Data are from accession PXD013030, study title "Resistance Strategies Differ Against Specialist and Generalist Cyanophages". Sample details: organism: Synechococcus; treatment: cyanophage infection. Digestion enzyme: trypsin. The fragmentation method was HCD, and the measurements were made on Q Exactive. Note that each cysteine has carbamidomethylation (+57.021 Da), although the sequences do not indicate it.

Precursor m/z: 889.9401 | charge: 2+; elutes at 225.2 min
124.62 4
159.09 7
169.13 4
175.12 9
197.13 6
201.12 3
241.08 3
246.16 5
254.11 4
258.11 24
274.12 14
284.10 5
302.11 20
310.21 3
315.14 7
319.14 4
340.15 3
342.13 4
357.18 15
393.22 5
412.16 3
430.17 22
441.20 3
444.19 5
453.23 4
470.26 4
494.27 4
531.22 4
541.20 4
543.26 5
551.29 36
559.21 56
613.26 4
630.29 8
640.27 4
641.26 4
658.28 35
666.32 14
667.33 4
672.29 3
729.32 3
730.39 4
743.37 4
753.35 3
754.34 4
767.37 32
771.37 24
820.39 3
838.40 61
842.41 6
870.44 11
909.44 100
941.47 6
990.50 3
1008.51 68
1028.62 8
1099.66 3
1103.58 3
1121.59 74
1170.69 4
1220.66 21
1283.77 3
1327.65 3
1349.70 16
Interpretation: no confident match